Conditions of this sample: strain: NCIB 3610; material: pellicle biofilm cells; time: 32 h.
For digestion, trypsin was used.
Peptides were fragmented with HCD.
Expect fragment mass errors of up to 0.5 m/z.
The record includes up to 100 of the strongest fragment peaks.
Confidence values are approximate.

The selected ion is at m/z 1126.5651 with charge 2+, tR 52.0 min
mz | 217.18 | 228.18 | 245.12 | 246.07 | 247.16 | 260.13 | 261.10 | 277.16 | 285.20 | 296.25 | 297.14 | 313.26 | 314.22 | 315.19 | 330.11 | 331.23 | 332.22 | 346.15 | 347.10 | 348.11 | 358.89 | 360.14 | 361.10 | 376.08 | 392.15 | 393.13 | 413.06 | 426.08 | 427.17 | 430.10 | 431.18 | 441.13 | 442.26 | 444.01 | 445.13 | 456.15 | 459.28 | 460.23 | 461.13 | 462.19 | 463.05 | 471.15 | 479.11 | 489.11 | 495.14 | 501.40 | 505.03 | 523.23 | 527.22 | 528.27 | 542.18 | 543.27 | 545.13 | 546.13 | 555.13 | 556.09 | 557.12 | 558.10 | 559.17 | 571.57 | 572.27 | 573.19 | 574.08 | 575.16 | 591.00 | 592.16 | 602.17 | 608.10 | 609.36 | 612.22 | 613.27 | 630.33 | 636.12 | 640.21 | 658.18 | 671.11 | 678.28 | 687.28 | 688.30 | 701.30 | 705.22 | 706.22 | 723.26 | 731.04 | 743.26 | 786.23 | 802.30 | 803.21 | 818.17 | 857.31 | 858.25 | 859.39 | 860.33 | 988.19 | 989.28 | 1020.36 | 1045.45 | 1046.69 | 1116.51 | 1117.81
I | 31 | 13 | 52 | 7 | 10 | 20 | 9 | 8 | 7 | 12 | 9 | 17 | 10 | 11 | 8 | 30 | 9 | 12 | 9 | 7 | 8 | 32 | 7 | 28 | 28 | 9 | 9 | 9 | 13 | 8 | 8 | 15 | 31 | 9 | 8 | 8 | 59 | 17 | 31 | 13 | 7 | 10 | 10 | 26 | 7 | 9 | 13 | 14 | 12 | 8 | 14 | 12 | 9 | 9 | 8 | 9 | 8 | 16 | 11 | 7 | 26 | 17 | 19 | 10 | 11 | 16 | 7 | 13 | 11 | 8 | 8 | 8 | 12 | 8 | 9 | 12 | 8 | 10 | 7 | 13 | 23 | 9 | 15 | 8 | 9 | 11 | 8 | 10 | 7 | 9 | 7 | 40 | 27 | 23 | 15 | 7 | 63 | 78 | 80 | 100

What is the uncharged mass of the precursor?
In daltons, 2251.116, from (m/z − 1.00728) × 2.

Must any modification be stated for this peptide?
No modification to report.

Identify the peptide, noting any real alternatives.
LMDEFSLNSVAGEGTEIQAIK
Assignment confidence: 99%

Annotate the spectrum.
a2+ (217.18); b2+ (245.12); y2+ (260.13); y3+ (331.23); b3+ (360.14); b3+ M+1 (361.10); y4+ (459.28); y4+ M+1 (460.23); a4+ (461.13); b4-H2O+ (471.15); b4+ (489.11); y10++ (523.23); y5+ (572.27); b5+ (636.12); y6+ (701.30); b6-H2O+ (705.22); b6-H2O+ M+1 (706.22); b6+ (723.26); y7+ (802.30); b7-H2O+ (818.17); y8+ (859.39); y8+ M+1 (860.33); b9-NH3+ (1020.36); y10+ (1045.45); y11+ (1116.51); prec-H2O++ (1117.81)

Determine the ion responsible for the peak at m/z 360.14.
The signal at m/z 360.14 is annotated b3+: the first 3 residues (LMD), charge 1+.

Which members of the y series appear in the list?
y2, y3, y4, y5, y6, y7, y8, y10 and y11.

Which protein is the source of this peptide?
Serine/threonine-protein kinase RsbT (rsbT, P42411), residues 110 to 130.

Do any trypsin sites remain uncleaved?
None.